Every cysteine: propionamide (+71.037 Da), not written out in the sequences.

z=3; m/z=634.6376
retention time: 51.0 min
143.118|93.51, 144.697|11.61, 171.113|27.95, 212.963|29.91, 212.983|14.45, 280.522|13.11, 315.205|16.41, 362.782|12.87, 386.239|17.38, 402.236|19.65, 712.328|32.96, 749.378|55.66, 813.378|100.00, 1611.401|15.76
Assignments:
- 315.205: y3 +PAK
- 402.236: y4 +S
- 712.328: y6 +YM[Oxidation]
- 813.378: y7 +T
- 171.113: b2 +GI
- 143.118: a2
What it could be:
* GISGVSVDM[Oxidation]NITYM[Oxidation]SPAK (confidence 90%)
PTMs: oxidation on M9 and oxidation on M14
Elemental formula: C80H132N20O29S2
Calculated monoisotopic mass: 1900.8911 Da
Error: -0.0 ppm
Bonds covered: 5 of 17
Protein: Acyl-coenzyme A thioesterase 13 (ACOT13, F6QGE6)
Residues: 161-178
Organism: Bos taurus

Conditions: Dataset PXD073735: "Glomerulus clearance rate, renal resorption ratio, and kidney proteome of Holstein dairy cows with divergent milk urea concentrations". Organism: Bos taurus. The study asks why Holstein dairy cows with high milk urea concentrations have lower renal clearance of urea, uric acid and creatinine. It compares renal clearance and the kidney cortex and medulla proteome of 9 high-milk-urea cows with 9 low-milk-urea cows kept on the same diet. Sample conditions: strain: German Holstein; material: kidney cortex and medulla; medium: total mixed ration, 15% crude protein. Proteolysis was carried out with trypsin. The spectra were recorded on Q Exactive HF.